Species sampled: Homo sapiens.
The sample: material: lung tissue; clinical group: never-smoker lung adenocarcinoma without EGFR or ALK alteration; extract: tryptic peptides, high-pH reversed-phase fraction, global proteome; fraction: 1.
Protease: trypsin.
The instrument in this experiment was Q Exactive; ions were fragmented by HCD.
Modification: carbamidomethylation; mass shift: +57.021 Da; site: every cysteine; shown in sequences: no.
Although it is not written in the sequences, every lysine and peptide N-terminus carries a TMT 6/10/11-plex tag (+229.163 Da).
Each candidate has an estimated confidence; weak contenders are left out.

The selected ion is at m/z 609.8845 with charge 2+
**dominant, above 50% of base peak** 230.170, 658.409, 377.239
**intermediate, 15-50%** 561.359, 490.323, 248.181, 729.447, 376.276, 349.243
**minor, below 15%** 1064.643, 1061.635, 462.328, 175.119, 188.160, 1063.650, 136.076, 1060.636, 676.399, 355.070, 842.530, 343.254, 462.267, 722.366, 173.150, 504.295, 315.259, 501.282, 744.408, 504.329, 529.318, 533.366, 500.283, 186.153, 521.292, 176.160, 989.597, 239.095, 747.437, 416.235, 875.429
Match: FIAPGQK - 99%
PTMs: only the fixed ones
Chemical formula: C52[13C]8H97N11[15N]2O13
Monoisotopic mass: 1217.7538 Da
Mass error: +0.5 ppm
Explained intensity: 66%
Protein: Asparaginyl-tRNA synthetase (NARS2, Q96I59)
Organism: Homo sapiens
Precursor neutral mass: 1217.754 Da
Order taken from the database: G5-Q6
Peak assignments: intact tag (230.170), a1 (349.243), y1 (376.276), b1 (377.239), a2 (462.328), b2 (490.323), a3 (533.366), b3 (561.359), b4 (658.409), y5 (729.447), y6 (842.530)